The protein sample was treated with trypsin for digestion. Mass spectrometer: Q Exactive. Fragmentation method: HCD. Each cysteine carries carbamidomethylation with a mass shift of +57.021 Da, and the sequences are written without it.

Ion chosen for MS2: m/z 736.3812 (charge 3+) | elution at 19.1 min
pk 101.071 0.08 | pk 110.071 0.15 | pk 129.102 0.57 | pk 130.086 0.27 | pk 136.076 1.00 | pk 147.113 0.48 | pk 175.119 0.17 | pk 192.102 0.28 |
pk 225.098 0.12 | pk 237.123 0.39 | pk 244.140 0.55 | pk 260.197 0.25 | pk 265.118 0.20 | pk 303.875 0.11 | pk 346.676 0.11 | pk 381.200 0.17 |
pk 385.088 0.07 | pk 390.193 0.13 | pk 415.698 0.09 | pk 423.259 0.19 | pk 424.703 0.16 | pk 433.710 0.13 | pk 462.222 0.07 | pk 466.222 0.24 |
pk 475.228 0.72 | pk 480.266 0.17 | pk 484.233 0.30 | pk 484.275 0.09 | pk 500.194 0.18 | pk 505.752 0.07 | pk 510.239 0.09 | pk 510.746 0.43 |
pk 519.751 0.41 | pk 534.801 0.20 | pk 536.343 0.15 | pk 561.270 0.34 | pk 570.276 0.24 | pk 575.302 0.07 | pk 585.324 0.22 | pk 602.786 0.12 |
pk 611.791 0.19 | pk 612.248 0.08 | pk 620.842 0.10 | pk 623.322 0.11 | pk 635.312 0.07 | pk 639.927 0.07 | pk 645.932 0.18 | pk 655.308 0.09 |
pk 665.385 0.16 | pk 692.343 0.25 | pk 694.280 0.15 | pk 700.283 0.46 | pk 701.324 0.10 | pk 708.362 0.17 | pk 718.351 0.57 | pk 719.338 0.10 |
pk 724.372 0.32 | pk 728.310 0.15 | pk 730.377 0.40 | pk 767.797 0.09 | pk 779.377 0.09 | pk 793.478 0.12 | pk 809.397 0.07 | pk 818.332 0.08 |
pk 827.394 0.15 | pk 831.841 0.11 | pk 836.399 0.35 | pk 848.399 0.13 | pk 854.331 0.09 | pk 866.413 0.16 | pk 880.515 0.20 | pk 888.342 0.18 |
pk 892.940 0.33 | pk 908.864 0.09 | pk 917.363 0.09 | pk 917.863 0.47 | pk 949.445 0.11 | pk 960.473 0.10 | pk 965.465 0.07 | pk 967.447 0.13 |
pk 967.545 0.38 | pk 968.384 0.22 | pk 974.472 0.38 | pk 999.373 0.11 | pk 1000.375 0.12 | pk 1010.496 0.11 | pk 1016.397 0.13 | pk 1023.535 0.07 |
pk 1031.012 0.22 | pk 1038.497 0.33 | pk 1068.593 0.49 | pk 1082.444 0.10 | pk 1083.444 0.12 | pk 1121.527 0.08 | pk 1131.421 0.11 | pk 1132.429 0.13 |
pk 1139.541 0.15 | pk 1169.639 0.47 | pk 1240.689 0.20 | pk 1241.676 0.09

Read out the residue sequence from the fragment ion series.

Precursor (3+) at m/z 736.3812: neutral mass 2206.122 Da.

y-ion ladder, read starting at the C-terminus, from H2O plus a proton (19.018):
y1 147.113: +128.095 = K
y2 260.197: +113.084 = L/I
y3 423.259: +163.062 = Y
y4 536.343: +113.084 = L/I
y5 665.385: +129.042 = E
y6 793.478: +128.093 = K
y7 880.515: +87.037 = S
y8 967.545: +87.030 = S
y9 1068.593: +101.048 = T
y10 1169.639: +101.046 = T
MH+ - last y ion: 1037.49 = a stretch that the mass alone does not identify

b series (read from the N-terminus; start 1.007, a proton):
b2 225.098: +224.091 = tentatively H + S, order unknown
b3 381.200: +156.102 = R
b4 480.266: +99.066 = V
b6 692.343: +212.077 = tentatively D + P, order unknown
b7 779.377: +87.034 = S
b8 866.413: +87.036 = S
b10 1038.497: +172.084 = tentatively A + T, order unknown
b11 1139.541: +101.044 = T

So far the sequence reads (224.091 Da)RV(212.077 Da)SS(172.084 Da)TTSSKELYLK, with masses in place of the unread parts. Mass does not tell L from I, so L stands for either.

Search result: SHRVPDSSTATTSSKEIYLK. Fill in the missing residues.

224.091 = SH (calculated 224.091)
212.077 = PD (calculated 212.080)
172.084 = TA (calculated 172.085)
The whole peptide comes to 2206.123 Da, against 2206.122 measured.

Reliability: 99%
Peak assignments: Imm-H at 110.071, y1-H2O at 129.102, y1-NH3 at 130.086, Imm-Y at 136.076, y1 at 147.113, b2 at 225.098, y2 at 260.197, b6 2+ at 346.676, b3 at 381.200, b7 2+ at 390.193, y3 at 423.259, b8-H2O 2+ at 424.703, b8 2+ at 433.710, b9-H2O 2+ at 475.228, b4 at 480.266, b9 2+ at 484.233, y8 2+ at 484.275, b10-H2O 2+ at 510.746, b10 2+ at 519.751, y9 2+ at 534.801, y4 at 536.343, b11-H2O 2+ at 561.270, b11 2+ at 570.276, y10 2+ at 585.324, b12-H2O 2+ at 611.791, y11 2+ at 620.842, b13-H2O 2+ at 655.308, y5 at 665.385, b6 at 692.343, parent-H2O 3+ at 730.377, b7 at 779.377, y6 at 793.478, b16-H2O 2+ at 827.394, b16 2+ at 836.399, b8-H2O at 848.399, b8 at 866.413, y7 at 880.515, b17 2+ at 892.940, b9-H2O at 949.445, b18-H2O 2+ at 965.465, y8 at 967.545, b18 2+ at 974.472, a10 at 1010.496, b19 2+ at 1031.012, b10 at 1038.497, y9 at 1068.593, b11-H2O at 1121.527, b11 at 1139.541, y10 at 1169.639